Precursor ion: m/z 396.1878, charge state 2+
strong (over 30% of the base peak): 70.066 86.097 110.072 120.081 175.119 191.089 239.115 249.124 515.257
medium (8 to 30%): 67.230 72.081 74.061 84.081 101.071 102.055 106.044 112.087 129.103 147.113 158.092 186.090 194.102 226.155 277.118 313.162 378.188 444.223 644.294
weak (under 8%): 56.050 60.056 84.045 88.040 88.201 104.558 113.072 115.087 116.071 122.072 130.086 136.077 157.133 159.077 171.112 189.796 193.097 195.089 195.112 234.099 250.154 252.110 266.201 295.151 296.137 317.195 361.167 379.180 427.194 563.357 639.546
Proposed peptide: FEAGPDR, 0.90
Theoretical neutral mass: 790.3610 Da
Error: +0.1 ppm
Bond coverage: 4 of 6
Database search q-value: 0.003
Protein match: 27 kDa antigen Cfp30B (SRIMR7_36310, A0ABY3ZE21)
Protein positions: 38-44
Neutral mass: 790.361 Da
What each peak is: 175.119 -> y1, 444.223 -> y4, 515.257 -> y5, 644.294 -> y6, 277.118 -> b2, 158.092 -> y1-NH3, 427.194 -> y4-NH3, 249.124 -> a2, 70.066 -> P immonium, 84.045 -> E-H2O immonium, 88.040 -> D immonium, 102.055 -> E immonium, 112.087 -> R-NH3 immonium, 120.081 -> F immonium

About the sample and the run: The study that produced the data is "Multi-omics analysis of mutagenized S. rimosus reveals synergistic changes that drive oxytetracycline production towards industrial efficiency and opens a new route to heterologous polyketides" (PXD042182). organism=Streptomyces rimosus subsp. rimosus. The sample: material: cells. The protease used was trypsin. Run on Q Exactive HF. The software merged each recognised isotope cluster into one peak at charge 1.